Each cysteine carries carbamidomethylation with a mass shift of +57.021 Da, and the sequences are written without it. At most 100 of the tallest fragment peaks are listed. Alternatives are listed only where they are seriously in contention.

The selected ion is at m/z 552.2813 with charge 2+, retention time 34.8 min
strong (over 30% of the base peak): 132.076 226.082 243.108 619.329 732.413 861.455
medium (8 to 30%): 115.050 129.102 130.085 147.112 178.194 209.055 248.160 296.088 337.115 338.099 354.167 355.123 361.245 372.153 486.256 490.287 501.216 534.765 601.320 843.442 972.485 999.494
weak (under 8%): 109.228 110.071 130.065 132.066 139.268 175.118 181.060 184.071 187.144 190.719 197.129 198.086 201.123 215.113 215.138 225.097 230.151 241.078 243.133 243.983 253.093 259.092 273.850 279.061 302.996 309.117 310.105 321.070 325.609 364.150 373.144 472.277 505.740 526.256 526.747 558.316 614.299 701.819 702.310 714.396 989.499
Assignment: NQEIEELTK (near certain, 99%)
PTMs: none | Theoretical neutral mass: 1102.5506 Da
Explained peaks:
m/z 129.10: y1-H2O
m/z 130.09: y1-NH3
m/z 147.11: y1
m/z 187.14: int. LT-CO
m/z 197.13: int. LT-H2O
m/z 215.11: a2
m/z 215.14: int. LT
m/z 225.10: b2-H2O
m/z 226.08: b2-NH3
m/z 230.15: y2-H2O
m/z 243.11: b2
m/z 243.13: int. EI
m/z 248.16: y2
m/z 259.09: int. EE
m/z 355.12: b3-NH3
m/z 361.25: y3
m/z 372.15: b3
m/z 472.28: y4-H2O
m/z 486.26: y8-H2O++
m/z 490.29: y4
m/z 501.22: int. EIEE
m/z 601.32: y5-H2O
m/z 619.33: y5
m/z 714.40: y6-H2O
m/z 732.41: y6
m/z 843.44: y7-H2O
m/z 861.46: y7
m/z 972.49: y8-NH3

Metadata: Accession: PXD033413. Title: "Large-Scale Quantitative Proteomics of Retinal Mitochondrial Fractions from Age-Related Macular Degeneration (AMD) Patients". The biological material was derived from Homo sapiens. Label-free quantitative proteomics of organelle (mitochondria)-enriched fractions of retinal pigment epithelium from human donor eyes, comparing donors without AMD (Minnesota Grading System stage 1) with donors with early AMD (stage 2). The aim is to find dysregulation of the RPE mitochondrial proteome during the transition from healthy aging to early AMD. Digestion protease: trypsin. The experiment used Orbitrap Fusion Lumos as its mass spectrometer.